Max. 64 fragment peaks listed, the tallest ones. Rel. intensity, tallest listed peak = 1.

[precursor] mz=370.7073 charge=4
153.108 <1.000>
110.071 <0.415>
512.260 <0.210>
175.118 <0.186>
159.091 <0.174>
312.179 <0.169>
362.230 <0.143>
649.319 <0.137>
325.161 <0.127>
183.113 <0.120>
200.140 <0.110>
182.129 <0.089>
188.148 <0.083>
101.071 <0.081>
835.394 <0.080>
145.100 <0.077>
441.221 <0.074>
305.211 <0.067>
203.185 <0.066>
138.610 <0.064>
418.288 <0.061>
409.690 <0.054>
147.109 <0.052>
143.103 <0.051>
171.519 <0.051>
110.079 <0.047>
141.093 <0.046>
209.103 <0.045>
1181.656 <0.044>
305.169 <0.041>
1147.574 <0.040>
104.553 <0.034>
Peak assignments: y1 +R 175.118, y2 +H 312.179, y3 +E 441.221, y4 +A 512.260, y5 +H 649.319, y5++ 325.161, y6 +W 835.394, b1 +[iTRAQ8plex]-I 418.288, y6-NH3++ 409.690, internal-HA 209.103, imm. Q 101.071, imm. H 110.071, imm. W 159.091, intact tag 305.211
Possible identities: {"[iTRAQ8plex]-IQVWHAEHR": "99%"}
Elemental formula: C60[13C]7H102N21[15N]O16; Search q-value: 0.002; Observed mass: 1478.800 Da; Order not fixed by the main ion series: Q2-V3

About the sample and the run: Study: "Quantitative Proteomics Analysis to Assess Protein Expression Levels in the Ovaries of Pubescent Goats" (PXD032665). organism=Capra hircus. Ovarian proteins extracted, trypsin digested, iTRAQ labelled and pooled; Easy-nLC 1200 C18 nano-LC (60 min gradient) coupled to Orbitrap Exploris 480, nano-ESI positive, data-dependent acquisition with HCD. Recorded for this sample: strain: Anhui white goat; material: ovary; itraq mix: prepubertal and pubertal ovaries. The sample was digested using trypsin.